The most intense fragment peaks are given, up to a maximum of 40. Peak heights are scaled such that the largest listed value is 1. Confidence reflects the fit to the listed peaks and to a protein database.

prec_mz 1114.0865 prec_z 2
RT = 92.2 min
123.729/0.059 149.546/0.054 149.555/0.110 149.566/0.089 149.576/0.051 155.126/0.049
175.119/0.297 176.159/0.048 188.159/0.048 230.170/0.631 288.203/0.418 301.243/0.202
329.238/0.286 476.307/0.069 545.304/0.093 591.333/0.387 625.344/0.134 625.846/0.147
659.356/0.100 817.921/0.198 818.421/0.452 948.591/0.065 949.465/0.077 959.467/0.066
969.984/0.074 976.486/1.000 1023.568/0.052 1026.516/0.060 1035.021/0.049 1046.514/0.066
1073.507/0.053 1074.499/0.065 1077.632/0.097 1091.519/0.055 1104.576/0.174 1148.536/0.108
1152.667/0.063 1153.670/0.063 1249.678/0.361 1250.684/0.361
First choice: [+229.1629]-VFDK[+229.1629]ESNGTVM[+15.9949]GAELR [high, 90%]
Modified residues: a TMT 6/10/11-plex tag on the N-terminus, a TMT 6/10/11-plex tag on K4 and oxidation on M11; Chemical formula: C90[13C]8H161N23[15N]2O31S; Error: -6.1 ppm; Bonds covered: 8 of 15; Stretches of unproven order: S6-M11, G12-E14
What each peak is:
m/z 175.119: y(1)
m/z 230.170: whole tag
m/z 288.203: y(2)
m/z 301.243: a(1)
m/z 329.238: b(1)
m/z 476.307: b(2)
m/z 545.304: y(5)
m/z 591.333: b(3)
m/z 948.591: b(4)
m/z 1077.632: b(5)

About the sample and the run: Species of origin: Sus scrofa domesticus. Sample details: strain: Large White; material: myocardial tissue. Digestion protease: trypsin. How were the spectra acquired? On Orbitrap Fusion, using HCD.